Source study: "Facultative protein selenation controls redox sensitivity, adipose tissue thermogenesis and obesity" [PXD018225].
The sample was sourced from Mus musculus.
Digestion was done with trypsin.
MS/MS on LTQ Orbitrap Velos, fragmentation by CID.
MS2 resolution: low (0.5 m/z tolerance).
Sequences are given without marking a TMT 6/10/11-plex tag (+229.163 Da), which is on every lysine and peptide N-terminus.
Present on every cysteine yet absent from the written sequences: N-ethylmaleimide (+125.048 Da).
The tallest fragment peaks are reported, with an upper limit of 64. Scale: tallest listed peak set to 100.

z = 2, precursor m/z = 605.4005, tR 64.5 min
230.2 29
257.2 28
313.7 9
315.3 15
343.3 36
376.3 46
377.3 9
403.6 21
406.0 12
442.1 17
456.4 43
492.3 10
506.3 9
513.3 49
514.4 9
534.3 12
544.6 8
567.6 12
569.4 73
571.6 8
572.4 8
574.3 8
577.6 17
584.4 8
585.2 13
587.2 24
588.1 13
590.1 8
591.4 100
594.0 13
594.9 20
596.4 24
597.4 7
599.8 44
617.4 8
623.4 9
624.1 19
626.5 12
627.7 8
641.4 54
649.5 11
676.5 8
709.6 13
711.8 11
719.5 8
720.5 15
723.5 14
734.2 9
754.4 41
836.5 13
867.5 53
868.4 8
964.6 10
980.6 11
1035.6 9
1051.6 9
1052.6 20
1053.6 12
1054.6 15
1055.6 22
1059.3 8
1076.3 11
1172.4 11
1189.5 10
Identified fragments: a1 (315.3), b1 (343.3), b2 (456.4), b3 (569.4), p-H2O^2 (596.4), y6 (641.4), b5 (723.5), y7 (754.4), b6 (836.5), y8 (867.5), y8 M+1 (868.4), b7 (964.6), b8 (1035.6)
Match: LILPGLQAR
Reliability: 0.99
Chemical formula: C53[13C]4H101N14[15N]O13
Calculated mass: 1208.7808 Da
Precursor mass error: +4.7 ppm
Share of listed intensity explained: 32%
Protein: Stimulator of interferon genes protein (Sting1, Q3TBT3)
Taxon: Mus musculus
Order not fixed by the main ion series: P4-G5